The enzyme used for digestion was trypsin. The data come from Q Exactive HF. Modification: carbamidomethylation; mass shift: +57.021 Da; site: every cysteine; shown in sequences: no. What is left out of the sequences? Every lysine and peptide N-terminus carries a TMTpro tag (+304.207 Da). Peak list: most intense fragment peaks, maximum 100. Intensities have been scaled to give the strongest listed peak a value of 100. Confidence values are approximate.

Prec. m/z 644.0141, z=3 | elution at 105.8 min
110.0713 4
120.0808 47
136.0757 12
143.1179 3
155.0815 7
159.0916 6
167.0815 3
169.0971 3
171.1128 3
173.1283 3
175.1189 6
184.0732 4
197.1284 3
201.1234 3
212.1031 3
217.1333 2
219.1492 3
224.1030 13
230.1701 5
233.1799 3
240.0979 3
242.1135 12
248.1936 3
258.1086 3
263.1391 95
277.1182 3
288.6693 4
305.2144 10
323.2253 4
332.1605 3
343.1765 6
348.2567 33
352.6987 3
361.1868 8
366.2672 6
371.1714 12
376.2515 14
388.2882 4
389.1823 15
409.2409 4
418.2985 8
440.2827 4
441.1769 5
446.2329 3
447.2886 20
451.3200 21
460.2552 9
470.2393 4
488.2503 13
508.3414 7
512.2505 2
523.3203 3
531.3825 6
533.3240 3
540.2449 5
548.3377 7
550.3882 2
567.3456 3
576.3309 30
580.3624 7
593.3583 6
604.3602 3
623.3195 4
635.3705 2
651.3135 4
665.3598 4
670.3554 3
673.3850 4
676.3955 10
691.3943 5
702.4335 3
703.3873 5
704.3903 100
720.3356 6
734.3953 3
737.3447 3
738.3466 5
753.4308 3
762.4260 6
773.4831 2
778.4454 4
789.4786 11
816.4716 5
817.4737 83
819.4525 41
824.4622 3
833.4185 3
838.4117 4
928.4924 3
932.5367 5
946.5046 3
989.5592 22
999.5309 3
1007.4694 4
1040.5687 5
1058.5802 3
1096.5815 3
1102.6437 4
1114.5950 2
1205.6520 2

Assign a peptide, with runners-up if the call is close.
#1 AAEQIPGSFVYSIPF (confidence 99%)

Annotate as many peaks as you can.
imm. F 120.0808
imm. Y 136.0757
int. PG 155.0815
int. SI-CO 173.1283
int. SI 201.1234
int. PGS-H2O 224.1030
int. EQ-H2O 240.0979
int. PGS 242.1135
int. EQ 258.1086
y2 263.1391
tag ion 305.2144
a1 348.2567
b1 376.2515
int. PGSF 389.1823
b2 447.2886
int. PGSFV 488.2503
a3 548.3377
b3 576.3309
int. PGSFVY 651.3135
a4 676.3955
b4 704.3903
a5 789.4786
b5 817.4737
b8-H2O 1040.5687
b8 1058.5802
b9 1205.6520

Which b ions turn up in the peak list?
b1, b2, b3, b4, b5, b8 and b9.

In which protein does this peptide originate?
Voltage-dependent calcium channel subunit alpha-2/delta-3 (Cacna2d3, Q8CFG5), residues 767 to 781.

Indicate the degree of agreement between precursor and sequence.
By calculation the m/z is 644.0142, which means an error of -0.2 ppm.

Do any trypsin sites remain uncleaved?
Missed sites: 0.